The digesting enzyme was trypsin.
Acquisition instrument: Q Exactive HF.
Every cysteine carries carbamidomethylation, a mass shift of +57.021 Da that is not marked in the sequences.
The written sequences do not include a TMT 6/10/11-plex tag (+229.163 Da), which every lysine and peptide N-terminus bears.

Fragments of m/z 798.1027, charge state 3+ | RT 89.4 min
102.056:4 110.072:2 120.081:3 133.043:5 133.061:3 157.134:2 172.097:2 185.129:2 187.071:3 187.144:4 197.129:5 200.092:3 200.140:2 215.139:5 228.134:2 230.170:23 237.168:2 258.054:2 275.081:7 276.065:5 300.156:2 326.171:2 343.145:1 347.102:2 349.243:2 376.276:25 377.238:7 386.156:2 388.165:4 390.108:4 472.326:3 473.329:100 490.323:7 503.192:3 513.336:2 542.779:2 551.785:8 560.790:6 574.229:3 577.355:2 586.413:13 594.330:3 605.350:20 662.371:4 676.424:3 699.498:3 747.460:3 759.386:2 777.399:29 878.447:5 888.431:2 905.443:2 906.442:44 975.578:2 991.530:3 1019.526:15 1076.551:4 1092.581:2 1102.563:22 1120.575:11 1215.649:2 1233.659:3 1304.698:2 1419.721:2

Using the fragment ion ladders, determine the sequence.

The precursor ion at m/z 798.1027 carries charge 3+, so its neutral mass is 2391.286 Da.

Here is the y series, read from the C-terminus and starting from water plus a proton (19.018):
y1 376.276: +357.258 = K(+229.16)
y2 473.329: +97.053 = P
y3 586.413: +113.084 = L/I
y4 699.498: +113.085 = L/I
Interval from the last y ion to the full peptide (MH+): 1692.80 = residues left unassigned

The b series goes from the N-terminus, and its starting value is a proton (1.007):
b1 377.238: +376.231 = F with the terminal +229.16
b2 490.323: +113.085 = L/I
b3 605.350: +115.027 = D
b4 662.371: +57.021 = G
b5 777.399: +115.028 = D
b6 906.442: +129.043 = E
b7 1019.526: +113.084 = L/I
b8 1120.575: +101.049 = T
b9 1233.659: +113.084 = L/I
b10 1304.698: +71.039 = A
b11 1419.721: +115.023 = D

Joining the ladders at b 1419.721 and y 699.498: 274.08 = tentatively C(+57.02) + N, order unknown

From these steps alone: FLDGDELTLAD[274.08]LLPK. L = Leu or Ile.

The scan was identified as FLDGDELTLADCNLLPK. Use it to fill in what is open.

Gap 274.08 -> C(+57.02)N (274.074)
Total: 2391.276 Da calculated, 2391.286 Da from the precursor.

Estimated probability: 99%
Peaks accounted for: 102.056 = immonium E, 120.081 = immonium F, 133.043 = immonium C(cam), 157.134 = internal LA-CO, 185.129 = internal LA, 187.071 = internal AD, 187.144 = internal LT-CO, 197.129 = internal LT-H2O, 200.140 = internal NL-CO, 215.139 = internal LT, 228.134 = internal NL, 230.170 = tag ion, 237.168 = y2 2+, 275.081 = internal CN, 276.065 = internal DC, 300.156 = internal LAD, 347.102 = internal ADC, 349.243 = a1, 376.276 = y1, 377.238 = b1, 388.165 = internal CNL, 390.108 = internal DCN, 473.329 = y2, 490.323 = b2, 503.192 = internal DCNL, 577.355 = a3, 586.413 = y3, 605.350 = b3, 662.371 = b4, 699.498 = y4, 759.386 = b5-H2O, 777.399 = b5, 878.447 = a6, 888.431 = b6-H2O, 906.442 = b6, 991.530 = a7, 1019.526 = b7, 1092.581 = a8, 1102.563 = b8-H2O, 1120.575 = b8, 1215.649 = b9-H2O, 1233.659 = b9, 1304.698 = b10, 1419.721 = b11